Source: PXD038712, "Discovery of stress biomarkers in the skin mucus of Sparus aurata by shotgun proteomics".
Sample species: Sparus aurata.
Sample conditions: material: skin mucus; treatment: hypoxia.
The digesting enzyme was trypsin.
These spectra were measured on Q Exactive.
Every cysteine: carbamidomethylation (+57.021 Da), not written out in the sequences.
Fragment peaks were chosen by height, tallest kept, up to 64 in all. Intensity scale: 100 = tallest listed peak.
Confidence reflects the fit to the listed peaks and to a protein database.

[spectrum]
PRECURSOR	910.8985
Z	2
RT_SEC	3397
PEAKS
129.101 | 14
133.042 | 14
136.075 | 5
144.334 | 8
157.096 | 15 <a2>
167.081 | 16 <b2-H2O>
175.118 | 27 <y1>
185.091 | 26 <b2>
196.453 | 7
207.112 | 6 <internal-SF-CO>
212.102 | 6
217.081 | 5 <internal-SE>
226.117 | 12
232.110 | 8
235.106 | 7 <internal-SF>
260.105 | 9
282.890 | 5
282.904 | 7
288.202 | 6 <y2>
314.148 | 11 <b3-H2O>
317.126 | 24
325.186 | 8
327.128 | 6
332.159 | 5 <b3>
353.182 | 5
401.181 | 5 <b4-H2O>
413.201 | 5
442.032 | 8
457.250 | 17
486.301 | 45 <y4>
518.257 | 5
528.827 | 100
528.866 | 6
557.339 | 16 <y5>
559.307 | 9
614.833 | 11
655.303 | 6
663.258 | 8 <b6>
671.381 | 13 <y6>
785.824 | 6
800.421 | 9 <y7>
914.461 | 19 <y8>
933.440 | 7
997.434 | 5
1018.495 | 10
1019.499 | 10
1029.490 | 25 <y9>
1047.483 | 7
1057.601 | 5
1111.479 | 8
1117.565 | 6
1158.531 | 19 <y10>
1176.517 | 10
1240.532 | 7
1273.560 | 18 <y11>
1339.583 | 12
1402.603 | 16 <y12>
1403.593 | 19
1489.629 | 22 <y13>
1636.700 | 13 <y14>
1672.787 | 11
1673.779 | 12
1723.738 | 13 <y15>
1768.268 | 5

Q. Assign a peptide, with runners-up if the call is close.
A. PSFSEDEDNENAPTIR
Estimated confidence: 99%

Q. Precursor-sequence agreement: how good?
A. The calculated m/z comes out at 910.9003, for an error of -2.0 ppm.